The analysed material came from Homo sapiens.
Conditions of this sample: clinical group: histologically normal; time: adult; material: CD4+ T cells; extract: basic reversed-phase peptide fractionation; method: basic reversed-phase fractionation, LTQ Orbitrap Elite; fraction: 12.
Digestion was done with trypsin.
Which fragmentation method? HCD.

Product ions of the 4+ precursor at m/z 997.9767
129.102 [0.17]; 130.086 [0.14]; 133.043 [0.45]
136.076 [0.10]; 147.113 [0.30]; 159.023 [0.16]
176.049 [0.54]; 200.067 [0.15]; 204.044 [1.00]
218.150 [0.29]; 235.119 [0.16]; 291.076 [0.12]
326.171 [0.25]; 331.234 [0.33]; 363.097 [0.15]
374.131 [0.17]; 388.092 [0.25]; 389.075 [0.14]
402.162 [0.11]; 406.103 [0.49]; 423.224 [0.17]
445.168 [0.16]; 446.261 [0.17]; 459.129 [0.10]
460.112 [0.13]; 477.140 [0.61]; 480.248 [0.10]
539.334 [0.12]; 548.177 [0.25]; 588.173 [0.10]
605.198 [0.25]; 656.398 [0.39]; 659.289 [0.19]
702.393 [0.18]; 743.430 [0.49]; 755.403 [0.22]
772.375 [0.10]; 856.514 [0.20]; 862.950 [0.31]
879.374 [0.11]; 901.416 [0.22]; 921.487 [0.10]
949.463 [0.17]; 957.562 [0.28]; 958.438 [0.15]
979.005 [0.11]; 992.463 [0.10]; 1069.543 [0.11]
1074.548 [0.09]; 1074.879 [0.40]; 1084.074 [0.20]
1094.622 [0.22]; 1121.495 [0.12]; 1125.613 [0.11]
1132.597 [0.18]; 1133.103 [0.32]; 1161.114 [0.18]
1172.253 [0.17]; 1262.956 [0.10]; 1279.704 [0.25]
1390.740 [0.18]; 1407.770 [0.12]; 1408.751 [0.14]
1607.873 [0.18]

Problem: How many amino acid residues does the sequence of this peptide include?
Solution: Number of residues: 37.

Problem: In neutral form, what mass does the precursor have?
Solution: It is 3987.878 Da, since (m/z − 1.00728) × 4 gives that value.

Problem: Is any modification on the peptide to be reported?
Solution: Yes, the peptide bears carbamylation on the N-terminus and carbamidomethylation on C1.

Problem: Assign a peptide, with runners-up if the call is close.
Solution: [Carbamyl]-C[Carbamidomethyl]SDAAGYPHATHDLEGPPLDAYSIQGQHTISPLDLAK
Certainty: 99%

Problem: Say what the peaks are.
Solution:
147.113  y1+
218.150  y2+
331.234  y3+
446.261  y4+
656.398  y6+
743.430  y7+
856.514  y8+
957.562  y9+
1094.622  y10+
1279.704  y12+
1407.770  y13+
1607.873  y15+
921.487  y17++
979.005  y18++
1084.074  y20++
1132.597  y21++
755.403  y21+++
1161.114  y22++
1074.548  y30+++
204.044  b1+
291.076  b2+
406.103  b3+
477.140  b4+
548.177  b5+
605.198  b6+
129.102  y1-H2O+
130.086  y1-NH3+
1390.740  y13-NH3+
388.092  b3-H2O+
459.129  b4-H2O+
176.049  a1+
235.119  internal PH
326.171  internal PLD
423.224  internal PPLD
659.289  internal PHATHD
133.043  imm(C(cam))
136.076  imm(Y)
1133.103  y21++ isotope

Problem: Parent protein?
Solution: Poly(rC)-binding protein 1 (PCBP1, Q15365), residues 201 to 237.